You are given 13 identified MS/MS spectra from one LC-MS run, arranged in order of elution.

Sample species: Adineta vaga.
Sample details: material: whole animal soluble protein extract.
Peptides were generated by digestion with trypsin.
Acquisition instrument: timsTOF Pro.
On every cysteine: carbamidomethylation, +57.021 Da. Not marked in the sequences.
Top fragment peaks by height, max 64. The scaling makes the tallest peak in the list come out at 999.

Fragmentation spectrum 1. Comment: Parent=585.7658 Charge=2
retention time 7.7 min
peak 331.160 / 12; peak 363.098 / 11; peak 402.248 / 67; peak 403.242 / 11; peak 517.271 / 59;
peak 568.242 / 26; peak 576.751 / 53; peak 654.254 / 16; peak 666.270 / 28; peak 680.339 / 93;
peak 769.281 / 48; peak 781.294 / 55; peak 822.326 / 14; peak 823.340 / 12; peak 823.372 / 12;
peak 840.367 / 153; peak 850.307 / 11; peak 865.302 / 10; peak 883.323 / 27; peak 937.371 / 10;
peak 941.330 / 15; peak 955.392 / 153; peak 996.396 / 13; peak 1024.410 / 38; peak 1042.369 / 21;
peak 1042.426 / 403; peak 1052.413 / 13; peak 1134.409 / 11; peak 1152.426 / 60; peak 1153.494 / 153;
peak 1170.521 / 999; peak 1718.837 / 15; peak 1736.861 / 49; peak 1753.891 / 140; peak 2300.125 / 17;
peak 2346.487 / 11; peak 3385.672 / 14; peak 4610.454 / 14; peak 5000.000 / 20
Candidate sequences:
1) KSDCYDNIR | 0.99
Chemical formula: C47H75N15O18S; Mass error: +3.0 ppm; Matched intensity: 74%; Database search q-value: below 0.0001
Fragment annotation: [(331.160, "b3"), (363.098, "internal SDC"), (402.248, "y3"), (517.271, "y4"), (576.751, "precursor-H2O^2"), (654.254, "b5"), (680.339, "y5"), (769.281, "b6"), (823.340, "y6-NH3"), (840.367, "y6"), (883.323, "b7"), (955.392, "y7"), (1024.410, "y8-H2O"), (1042.426, "y8"), (1170.521, "precursor")]

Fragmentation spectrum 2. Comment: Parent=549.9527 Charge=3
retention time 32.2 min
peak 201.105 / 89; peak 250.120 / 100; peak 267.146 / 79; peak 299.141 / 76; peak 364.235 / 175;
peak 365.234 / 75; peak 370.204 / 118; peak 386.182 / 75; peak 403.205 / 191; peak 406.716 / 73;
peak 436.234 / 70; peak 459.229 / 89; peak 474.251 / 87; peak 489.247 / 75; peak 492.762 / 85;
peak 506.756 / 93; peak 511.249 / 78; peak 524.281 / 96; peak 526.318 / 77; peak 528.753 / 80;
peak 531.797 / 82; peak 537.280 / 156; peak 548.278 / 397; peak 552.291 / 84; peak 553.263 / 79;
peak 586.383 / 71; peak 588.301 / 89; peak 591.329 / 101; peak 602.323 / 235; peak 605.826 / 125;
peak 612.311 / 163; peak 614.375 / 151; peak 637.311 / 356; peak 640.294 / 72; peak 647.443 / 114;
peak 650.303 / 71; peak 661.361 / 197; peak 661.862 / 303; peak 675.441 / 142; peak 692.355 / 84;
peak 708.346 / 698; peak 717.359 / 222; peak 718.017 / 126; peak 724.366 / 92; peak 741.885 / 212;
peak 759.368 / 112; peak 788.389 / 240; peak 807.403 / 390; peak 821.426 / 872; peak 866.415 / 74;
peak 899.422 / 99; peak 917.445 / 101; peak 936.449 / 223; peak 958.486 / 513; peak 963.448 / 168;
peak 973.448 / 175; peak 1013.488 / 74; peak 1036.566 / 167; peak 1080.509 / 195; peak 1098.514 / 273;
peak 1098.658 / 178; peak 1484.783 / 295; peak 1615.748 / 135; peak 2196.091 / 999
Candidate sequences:
1) YYLIHHLAYANNR | 0.99
Chemical formula: C77H110N22O19; Mass error: +2.7 ppm; Matched intensity: 37%; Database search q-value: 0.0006
Fragment annotation: [(299.141, "a2"), (364.235, "internal LIH"), (386.182, "y3-NH3"), (403.205, "y3"), (474.251, "y4"), (548.278, "y9^2"), (637.311, "y5"), (661.361, "y11^2"), (661.862, "y11^2 isotope"), (708.346, "y6"), (821.426, "y7"), (958.486, "y8"), (1484.783, "y12")]

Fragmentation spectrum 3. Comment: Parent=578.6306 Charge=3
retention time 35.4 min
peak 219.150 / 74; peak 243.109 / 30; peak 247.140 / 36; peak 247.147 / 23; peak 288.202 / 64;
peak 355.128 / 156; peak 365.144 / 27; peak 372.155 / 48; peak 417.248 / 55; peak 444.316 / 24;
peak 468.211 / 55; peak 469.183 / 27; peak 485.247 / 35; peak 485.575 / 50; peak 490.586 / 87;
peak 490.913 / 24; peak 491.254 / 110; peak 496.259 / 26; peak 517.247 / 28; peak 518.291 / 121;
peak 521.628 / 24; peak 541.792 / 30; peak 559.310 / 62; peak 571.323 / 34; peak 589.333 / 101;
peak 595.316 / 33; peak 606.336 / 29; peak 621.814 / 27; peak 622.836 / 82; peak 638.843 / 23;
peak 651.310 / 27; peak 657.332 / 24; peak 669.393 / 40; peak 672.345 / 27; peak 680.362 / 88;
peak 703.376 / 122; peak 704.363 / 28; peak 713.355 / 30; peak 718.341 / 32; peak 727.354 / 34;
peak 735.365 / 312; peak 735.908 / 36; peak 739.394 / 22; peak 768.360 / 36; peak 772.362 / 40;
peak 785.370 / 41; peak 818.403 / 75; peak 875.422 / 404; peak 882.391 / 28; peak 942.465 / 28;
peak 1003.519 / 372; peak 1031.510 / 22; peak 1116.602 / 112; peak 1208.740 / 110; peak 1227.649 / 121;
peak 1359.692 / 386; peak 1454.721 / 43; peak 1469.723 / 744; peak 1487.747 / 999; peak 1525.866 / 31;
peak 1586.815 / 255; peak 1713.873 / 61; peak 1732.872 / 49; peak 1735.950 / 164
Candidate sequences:
1) FVQDQLKGDNATELR | 0.99
Chemical formula: C74H120N22O26; Mass error: -2.6 ppm; Matched intensity: 70%; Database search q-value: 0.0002
Fragment annotation: [(219.150, "a2"), (247.147, "b2"), (288.202, "y2"), (372.155, "internal QDQ"), (417.248, "y3"), (518.291, "y4"), (571.323, "y5-H2O"), (589.333, "y5"), (622.836, "y11^2"), (703.376, "y6"), (713.355, "b6-H2O"), (735.365, "y13-H2O^2"), (818.403, "y7"), (875.422, "y8"), (1003.519, "y9"), (1031.510, "b9"), (1116.602, "y10"), (1227.649, "y11-NH3"), (1359.692, "y12"), (1469.723, "y13-H2O"), (1487.747, "y13"), (1586.815, "y14")]

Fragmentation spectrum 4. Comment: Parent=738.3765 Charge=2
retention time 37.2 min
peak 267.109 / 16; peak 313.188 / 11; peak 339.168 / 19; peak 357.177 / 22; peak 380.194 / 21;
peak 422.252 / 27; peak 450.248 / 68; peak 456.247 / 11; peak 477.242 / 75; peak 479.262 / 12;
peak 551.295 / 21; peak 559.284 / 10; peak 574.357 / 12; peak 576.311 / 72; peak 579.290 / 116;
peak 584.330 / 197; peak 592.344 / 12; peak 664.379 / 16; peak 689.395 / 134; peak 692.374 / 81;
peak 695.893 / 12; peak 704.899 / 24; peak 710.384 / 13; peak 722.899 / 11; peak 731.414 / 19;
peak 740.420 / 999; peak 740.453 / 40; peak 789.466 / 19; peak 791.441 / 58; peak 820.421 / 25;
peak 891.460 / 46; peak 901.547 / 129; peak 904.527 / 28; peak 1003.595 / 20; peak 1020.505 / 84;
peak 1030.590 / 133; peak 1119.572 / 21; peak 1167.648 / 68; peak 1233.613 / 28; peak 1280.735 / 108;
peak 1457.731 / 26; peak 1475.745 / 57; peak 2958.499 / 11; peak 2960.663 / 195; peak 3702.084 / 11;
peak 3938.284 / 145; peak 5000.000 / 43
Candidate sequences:
1) EINVEAMDAEVKK | 0.90
Chemical formula: C62H106N16O23S; Mass error: +3.2 ppm; Matched intensity: 10%; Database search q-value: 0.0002
Fragment annotation: [(339.168, "b3-H2O"), (357.177, "b3"), (456.247, "b4"), (574.357, "y5"), (820.421, "y7"), (891.460, "y8"), (1020.505, "y9"), (1119.572, "y10"), (1233.613, "y11"), (1475.745, "precursor")]

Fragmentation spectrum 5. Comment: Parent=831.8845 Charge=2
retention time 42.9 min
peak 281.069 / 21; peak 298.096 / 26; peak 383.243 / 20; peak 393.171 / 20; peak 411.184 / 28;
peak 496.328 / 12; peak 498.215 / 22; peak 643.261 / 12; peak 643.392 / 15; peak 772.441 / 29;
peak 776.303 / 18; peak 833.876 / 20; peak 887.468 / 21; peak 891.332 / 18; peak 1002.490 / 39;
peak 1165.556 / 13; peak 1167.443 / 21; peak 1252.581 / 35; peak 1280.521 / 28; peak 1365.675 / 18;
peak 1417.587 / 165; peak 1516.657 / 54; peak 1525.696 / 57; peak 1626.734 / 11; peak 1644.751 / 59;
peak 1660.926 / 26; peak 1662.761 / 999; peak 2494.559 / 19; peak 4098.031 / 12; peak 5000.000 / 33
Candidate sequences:
1) HCLSYDDEFLHVK | 0.99
Chemical formula: C74H107N19O23S; Mass error: +2.2 ppm; Matched intensity: 89%; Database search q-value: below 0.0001
Fragment annotation: [(298.096, "b2"), (383.243, "y3"), (393.171, "b3-H2O"), (411.184, "b3"), (496.328, "y4"), (498.215, "b4"), (643.261, "b5-H2O"), (643.392, "y5"), (772.441, "y6"), (776.303, "b6"), (887.468, "y7"), (891.332, "b7"), (1002.490, "y8"), (1165.556, "y9"), (1167.443, "b9"), (1252.581, "y10"), (1280.521, "b10"), (1365.675, "y11"), (1417.587, "b11"), (1516.657, "b12"), (1525.696, "y12"), (1662.761, "precursor")]

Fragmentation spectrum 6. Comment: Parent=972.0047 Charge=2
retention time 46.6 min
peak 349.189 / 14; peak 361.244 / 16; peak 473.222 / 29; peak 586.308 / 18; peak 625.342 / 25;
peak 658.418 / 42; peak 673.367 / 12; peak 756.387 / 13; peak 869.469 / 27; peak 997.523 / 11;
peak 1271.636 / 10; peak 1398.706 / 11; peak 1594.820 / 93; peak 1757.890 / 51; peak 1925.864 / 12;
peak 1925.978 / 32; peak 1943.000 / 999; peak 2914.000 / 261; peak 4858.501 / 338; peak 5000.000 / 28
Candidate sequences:
1) GKYPVQCIQLMHEIAR | 0.90
Chemical formula: C85H139N25O23S2; Mass error: +1.6 ppm; Matched intensity: 62%; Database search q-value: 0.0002
Fragment annotation: [(349.189, "b3"), (625.342, "y5"), (673.367, "b6"), (756.387, "y6"), (869.469, "y7"), (997.523, "y8"), (1398.706, "y11"), (1594.820, "y13"), (1757.890, "y14"), (1943.000, "precursor")]

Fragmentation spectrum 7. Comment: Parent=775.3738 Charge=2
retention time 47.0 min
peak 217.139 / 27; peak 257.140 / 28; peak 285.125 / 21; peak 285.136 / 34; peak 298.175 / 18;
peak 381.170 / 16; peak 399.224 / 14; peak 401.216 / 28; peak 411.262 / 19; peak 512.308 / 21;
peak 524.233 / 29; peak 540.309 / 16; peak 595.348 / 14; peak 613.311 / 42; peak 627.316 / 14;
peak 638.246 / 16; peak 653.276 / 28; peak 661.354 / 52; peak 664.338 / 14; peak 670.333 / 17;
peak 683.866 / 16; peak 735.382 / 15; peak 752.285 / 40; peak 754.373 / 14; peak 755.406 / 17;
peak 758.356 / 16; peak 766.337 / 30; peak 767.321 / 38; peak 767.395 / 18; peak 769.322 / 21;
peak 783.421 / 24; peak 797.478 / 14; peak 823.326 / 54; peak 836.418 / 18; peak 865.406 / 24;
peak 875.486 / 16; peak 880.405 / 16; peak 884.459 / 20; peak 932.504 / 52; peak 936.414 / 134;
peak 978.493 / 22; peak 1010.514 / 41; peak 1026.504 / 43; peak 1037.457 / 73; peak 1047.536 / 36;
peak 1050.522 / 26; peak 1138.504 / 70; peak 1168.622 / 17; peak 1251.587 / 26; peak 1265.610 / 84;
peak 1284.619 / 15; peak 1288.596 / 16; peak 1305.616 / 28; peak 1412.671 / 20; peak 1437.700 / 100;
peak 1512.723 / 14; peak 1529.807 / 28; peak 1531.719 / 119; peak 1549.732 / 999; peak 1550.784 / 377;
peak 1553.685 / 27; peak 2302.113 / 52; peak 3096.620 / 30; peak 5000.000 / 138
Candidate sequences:
1) HFNTLGINEFDDK | 0.90
Chemical formula: C69H100N18O23; Mass error: +7.9 ppm; Matched intensity: 42%; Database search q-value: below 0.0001
Fragment annotation: [(257.140, "a2"), (285.136, "b2"), (381.170, "b3-H2O"), (524.233, "y4"), (613.311, "b5"), (653.276, "y5"), (670.333, "b6"), (767.321, "y6"), (783.421, "b7"), (880.405, "y7"), (1026.504, "b9"), (1050.522, "y9"), (1265.610, "y11"), (1288.596, "b11"), (1412.671, "y12"), (1549.732, "precursor")]

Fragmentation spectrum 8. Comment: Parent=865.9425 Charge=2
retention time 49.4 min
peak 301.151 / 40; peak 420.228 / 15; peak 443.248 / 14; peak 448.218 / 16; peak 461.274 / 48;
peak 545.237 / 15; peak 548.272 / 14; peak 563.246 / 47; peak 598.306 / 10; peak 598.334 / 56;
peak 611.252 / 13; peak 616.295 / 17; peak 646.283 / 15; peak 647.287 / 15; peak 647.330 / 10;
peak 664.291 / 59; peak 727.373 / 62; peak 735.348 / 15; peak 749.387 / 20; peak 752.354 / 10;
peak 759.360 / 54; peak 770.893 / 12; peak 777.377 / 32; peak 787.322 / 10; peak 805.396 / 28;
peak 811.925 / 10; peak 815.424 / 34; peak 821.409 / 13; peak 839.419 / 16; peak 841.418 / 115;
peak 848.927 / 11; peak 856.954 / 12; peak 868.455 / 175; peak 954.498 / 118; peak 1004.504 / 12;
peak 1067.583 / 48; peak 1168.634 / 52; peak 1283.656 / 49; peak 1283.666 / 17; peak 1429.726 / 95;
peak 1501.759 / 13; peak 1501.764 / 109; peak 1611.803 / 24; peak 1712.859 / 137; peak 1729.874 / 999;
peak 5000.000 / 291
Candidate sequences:
1) TQAFDTLLNEHNSLK | 0.99
Chemical formula: C75H119N21O26; Mass error: +4.0 ppm; Matched intensity: 35%; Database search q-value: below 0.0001
Fragment annotation: [(301.151, "b3"), (443.248, "internal DTLL"), (448.218, "b4"), (461.274, "y4"), (545.237, "b5-H2O"), (563.246, "b5"), (598.334, "y5"), (646.283, "b6-H2O"), (664.291, "b6"), (727.373, "y6"), (749.387, "a7"), (759.360, "b7-H2O"), (777.377, "b7"), (815.424, "y14^2"), (841.418, "y7"), (954.498, "y8"), (1004.504, "b9"), (1067.583, "y9"), (1168.634, "y10"), (1283.656, "y11"), (1501.764, "y13"), (1611.803, "y14-H2O")]

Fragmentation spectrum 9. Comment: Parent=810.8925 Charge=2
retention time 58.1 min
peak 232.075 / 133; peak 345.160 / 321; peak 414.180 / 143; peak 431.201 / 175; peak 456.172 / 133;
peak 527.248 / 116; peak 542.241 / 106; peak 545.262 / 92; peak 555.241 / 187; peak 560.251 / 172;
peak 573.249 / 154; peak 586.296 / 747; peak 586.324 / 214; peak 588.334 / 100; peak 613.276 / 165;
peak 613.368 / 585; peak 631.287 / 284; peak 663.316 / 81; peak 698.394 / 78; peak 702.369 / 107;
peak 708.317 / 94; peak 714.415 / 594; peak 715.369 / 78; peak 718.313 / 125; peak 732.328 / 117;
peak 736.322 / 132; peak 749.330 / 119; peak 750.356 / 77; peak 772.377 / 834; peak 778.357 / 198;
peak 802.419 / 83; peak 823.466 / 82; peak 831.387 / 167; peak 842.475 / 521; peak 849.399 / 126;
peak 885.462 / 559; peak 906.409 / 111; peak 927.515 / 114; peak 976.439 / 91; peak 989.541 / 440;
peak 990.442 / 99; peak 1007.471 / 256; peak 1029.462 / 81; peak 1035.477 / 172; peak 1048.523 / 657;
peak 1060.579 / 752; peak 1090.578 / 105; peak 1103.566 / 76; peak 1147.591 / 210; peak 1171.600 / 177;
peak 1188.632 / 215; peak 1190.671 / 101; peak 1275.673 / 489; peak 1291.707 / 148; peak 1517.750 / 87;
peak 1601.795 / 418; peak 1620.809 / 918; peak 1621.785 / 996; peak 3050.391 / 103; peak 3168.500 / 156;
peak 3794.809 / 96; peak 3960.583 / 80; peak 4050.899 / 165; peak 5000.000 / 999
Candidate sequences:
1) ADEGTVYLWPNEAR | 0.90
Chemical formula: C72H105N19O24; Mass error: +7.7 ppm; Matched intensity: 26%; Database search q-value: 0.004
Fragment annotation: [(456.172, "b5-H2O"), (555.241, "b6-H2O"), (573.249, "b6"), (586.296, "y5"), (708.317, "a7"), (718.313, "b7-H2O"), (736.322, "b7"), (772.377, "y6"), (831.387, "b8-H2O"), (849.399, "b8"), (885.462, "y7"), (1035.477, "b9"), (1048.523, "y8"), (1147.591, "y9")]
Probable co-eluting peptide: CAISQAFQTPEVIR (2+, m/z 810.42): b2 232.075, b3 345.160, b5 560.251, y5 613.368, b6 631.287, y6 714.415, b7 778.357, y7 842.475, y8 989.541, y9 1060.579, y10 1188.632, y11 1275.673

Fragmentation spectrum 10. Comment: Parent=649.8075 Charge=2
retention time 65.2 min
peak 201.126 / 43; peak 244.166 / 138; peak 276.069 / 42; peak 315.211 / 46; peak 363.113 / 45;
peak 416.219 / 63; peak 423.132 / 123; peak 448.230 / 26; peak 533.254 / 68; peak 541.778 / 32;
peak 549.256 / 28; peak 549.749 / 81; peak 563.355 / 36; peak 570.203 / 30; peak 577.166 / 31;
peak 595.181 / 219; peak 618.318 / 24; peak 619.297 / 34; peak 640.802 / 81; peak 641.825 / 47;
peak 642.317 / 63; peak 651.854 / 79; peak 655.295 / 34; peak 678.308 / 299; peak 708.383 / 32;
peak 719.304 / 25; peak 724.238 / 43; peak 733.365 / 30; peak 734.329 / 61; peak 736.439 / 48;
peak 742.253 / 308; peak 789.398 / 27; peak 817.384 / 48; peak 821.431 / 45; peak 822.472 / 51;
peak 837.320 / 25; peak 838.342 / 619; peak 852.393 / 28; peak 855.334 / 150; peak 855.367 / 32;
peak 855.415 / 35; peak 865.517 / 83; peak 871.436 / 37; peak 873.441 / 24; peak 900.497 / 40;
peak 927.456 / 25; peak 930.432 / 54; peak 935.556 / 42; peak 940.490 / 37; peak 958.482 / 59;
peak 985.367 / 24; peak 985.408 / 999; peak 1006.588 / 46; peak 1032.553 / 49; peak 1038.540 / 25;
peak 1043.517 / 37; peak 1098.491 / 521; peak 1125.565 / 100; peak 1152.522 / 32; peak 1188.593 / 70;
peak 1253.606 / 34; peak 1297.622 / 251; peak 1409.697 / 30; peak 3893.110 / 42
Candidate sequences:
1) SLIFCDFGDPK | 0.99
Chemical formula: C59H87N13O18S; Mass error: -0.6 ppm; Matched intensity: 51%; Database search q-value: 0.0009
Fragment annotation: [(201.126, "b2"), (244.166, "y2"), (416.219, "y4"), (423.132, "internal FCD"), (549.749, "y9^2"), (570.203, "internal FCDF"), (640.802, "precursor-H2O^2"), (678.308, "y6"), (838.342, "y7"), (985.408, "y8"), (1098.491, "y9"), (1152.522, "b10")]

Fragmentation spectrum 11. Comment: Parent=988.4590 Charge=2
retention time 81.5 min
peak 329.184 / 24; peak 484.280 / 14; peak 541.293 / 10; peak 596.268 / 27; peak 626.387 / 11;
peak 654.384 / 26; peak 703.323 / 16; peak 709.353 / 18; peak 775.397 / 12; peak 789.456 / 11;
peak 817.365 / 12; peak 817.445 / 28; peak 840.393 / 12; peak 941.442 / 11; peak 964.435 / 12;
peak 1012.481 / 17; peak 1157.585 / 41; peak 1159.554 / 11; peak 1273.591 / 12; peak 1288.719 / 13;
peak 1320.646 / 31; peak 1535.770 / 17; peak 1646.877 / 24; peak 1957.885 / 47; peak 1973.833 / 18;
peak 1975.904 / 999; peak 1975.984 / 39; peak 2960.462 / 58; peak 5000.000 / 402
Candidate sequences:
1) KDWSWNFATMLGYDNK | 0.90
Chemical formula: C91H126N22O26S; Mass error: +5.1 ppm; Matched intensity: 58%; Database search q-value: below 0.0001
Fragment annotation: [(596.268, "y5"), (703.323, "b5"), (709.353, "y6"), (817.365, "b6"), (840.393, "y7"), (941.442, "y8"), (964.435, "b7"), (1012.481, "y9"), (1159.554, "y10"), (1273.591, "y11"), (1975.904, "precursor")]
Probable co-eluting peptide: GIAELGIYPAVDPLDSTSR (2+, m/z 987.52): b5 484.280, b7 654.384, y7 775.397, b8 817.445, y11 1157.585, y12 1320.646

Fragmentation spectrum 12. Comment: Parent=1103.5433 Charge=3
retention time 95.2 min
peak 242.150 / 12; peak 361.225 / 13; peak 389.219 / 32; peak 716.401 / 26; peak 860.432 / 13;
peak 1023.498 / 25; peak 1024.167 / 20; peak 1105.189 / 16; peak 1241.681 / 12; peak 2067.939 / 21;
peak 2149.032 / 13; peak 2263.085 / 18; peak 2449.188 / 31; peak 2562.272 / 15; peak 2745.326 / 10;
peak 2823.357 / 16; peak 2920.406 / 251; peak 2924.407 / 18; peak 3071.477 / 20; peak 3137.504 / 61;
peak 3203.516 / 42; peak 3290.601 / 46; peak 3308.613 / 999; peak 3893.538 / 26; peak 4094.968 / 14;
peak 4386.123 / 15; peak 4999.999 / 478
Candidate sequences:
1) GIAFPTCLSVNNYVCHFSPLISDPDMILK | 0.90
Chemical formula: C149H230N36O43S3; Mass error: +0.0 ppm; Matched intensity: 65%; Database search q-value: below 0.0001
Fragment annotation: [(242.150, "b3"), (361.225, "a4"), (389.219, "b4"), (716.401, "y6"), (860.432, "b8"), (1241.681, "y11"), (2067.939, "b18"), (2149.032, "y18"), (2263.085, "y19"), (2449.188, "y21"), (2562.272, "y22"), (2823.357, "y24"), (2920.406, "y25"), (3308.613, "precursor")]

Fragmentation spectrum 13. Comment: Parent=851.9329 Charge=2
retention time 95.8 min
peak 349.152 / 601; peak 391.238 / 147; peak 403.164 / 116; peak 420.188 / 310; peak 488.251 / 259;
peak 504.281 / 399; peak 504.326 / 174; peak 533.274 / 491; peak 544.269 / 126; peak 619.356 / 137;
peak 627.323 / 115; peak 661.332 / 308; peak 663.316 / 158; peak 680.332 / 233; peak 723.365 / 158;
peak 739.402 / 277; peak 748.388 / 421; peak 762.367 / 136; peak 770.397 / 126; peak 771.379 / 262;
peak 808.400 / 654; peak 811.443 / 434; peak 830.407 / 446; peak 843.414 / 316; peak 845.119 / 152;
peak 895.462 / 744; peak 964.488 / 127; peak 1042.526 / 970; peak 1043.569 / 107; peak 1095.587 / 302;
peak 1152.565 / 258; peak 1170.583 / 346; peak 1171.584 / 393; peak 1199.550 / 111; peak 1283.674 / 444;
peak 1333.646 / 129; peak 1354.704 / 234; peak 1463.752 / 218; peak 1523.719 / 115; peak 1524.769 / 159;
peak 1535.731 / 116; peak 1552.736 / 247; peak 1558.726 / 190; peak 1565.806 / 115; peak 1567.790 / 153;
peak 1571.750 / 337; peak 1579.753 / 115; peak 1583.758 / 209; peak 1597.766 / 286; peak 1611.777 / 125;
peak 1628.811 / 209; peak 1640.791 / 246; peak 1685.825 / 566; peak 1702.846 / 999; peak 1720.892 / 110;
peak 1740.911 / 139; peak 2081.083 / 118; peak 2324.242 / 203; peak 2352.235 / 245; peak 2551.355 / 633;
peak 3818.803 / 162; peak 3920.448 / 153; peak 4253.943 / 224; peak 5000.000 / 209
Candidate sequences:
1) YGQALQFFEDLMLK | 0.99
Chemical formula: C80H119N17O22S; Mass error: +4.5 ppm; Matched intensity: 47%; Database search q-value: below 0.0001
Fragment annotation: [(349.152, "b3"), (391.238, "y3"), (403.164, "b4-NH3"), (420.188, "b4"), (504.326, "y4"), (533.274, "b5"), (619.356, "y5"), (661.332, "b6"), (748.388, "y6"), (770.397, "y13^2"), (808.400, "b7"), (843.414, "precursor-NH3^2"), (895.462, "y7"), (1042.526, "y8"), (1152.565, "y9-H2O"), (1170.583, "y9"), (1171.584, "y9 isotope"), (1199.550, "b10"), (1283.674, "y10"), (1354.704, "y11"), (1702.846, "precursor")]